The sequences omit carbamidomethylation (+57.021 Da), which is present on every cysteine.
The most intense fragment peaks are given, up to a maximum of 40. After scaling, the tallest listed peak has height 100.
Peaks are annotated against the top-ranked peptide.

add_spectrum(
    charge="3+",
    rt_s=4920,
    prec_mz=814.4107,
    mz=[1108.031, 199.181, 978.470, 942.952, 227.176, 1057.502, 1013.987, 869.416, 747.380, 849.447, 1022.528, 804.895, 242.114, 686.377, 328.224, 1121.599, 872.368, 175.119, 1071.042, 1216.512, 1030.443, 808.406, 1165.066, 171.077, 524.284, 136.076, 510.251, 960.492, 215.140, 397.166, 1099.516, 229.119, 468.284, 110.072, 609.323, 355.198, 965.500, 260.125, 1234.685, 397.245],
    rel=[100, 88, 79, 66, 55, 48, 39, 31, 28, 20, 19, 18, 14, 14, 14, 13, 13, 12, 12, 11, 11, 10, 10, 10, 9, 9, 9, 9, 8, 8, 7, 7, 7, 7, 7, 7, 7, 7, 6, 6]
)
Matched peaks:
m/z 136.076: immonium Y
m/z 175.119: y1+
m/z 199.181: a2+
m/z 215.140: int LT
m/z 227.176: b2+
m/z 229.119: int VE
m/z 242.114: int TSA-H2O
m/z 260.125: int TSA
m/z 328.224: b3+
m/z 397.245: b4-H2O+
m/z 468.284: b5-H2O+
m/z 524.284: y4+
m/z 747.380: y12++
m/z 804.895: y13++
m/z 808.406: p-H2O+++
m/z 849.447: y7+
m/z 869.416: y14++
m/z 942.952: y15++
m/z 978.470: y16++
m/z 1013.987: y17++
m/z 1057.502: y18++
m/z 1099.516: y19-NH3++
m/z 1108.031: y19++
Match: LLTSAAFEDCQTRVPVESYVR
Confidence in the match: 99%
Mods: only the fixed ones
Calculated monoisotopic mass: 2440.2057 Da
Share of listed intensity explained: 80%
Bond coverage: 11 of 20
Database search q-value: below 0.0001
Protein: Mucin-2 (Muc2, Q80Z19)
Location: 226-246
Taxon: Mus musculus

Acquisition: Species: Mus musculus. Conditions of this sample: genotype: wild type; health: healthy. Digestion enzyme: trypsin. Instrument: Q Exactive HF-X (fragmentation by HCD).